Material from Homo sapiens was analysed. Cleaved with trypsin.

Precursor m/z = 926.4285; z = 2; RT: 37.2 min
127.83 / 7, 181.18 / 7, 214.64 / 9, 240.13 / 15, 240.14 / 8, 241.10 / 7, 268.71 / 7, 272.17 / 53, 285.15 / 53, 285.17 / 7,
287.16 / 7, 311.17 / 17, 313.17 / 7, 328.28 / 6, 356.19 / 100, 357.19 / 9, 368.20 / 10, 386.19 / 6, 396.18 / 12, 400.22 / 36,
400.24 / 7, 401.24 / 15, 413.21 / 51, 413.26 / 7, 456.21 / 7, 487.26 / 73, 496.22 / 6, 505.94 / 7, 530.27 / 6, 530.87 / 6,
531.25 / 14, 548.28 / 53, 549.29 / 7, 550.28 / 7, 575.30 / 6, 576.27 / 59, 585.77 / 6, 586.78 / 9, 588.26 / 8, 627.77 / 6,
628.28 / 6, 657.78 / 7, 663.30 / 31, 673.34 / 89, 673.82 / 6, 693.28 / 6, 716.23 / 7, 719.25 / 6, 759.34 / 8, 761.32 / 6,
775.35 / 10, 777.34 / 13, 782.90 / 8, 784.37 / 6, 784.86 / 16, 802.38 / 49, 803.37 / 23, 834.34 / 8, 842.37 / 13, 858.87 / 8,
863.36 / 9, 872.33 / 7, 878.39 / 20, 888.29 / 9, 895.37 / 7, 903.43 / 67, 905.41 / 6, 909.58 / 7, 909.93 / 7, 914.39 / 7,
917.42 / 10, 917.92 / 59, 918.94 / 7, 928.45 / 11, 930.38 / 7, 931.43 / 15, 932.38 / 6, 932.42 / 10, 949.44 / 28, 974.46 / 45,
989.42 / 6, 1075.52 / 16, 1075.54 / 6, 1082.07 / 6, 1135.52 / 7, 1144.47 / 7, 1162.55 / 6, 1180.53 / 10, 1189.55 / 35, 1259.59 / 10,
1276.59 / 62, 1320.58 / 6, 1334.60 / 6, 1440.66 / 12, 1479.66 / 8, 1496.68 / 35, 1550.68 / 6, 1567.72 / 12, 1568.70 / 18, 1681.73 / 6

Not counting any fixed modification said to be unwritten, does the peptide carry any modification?
Yes: carbamidomethylation on the N-terminus.

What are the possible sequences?
[Carbamidomethyl]-LNAGYSNTATEWSQPR (prob. 90%)

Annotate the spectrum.
272.17 y2, 285.15 b2, 356.19 b3, 396.18 b4-NH3, 400.22 y3, 413.21 b4, 487.26 y4, 548.28 a5, 576.27 b5, 586.78 y10-NH3 2+, 663.30 b6, 673.34 y5, 759.34 b7-H2O, 775.35 y14-H2O 2+, 777.34 b7, 784.37 y14 2+, 802.38 y6, 878.39 b8, 903.43 y7, 917.42 p-H2O 2+, 917.92 p-NH3 2+, 931.43 b9-H2O, 932.42 b9-NH3, 949.44 b9, 974.46 y8, 1075.52 y9, 1189.55 y10, 1276.59 y11, 1479.66 y13-NH3, 1496.68 y13, 1550.68 y14-NH3, 1567.72 y14, 1681.73 y15

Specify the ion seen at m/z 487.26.
The ion observed at m/z 487.26 is y4. It represents the last 4 residues (SQPR), charge 1+.

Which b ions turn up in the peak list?
b2, b3, b4, b5, b6, b7, b8 and b9.

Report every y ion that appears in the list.
y2, y3, y4, y5, y6, y7, y8, y9, y10, y11, y13, y14 and y15.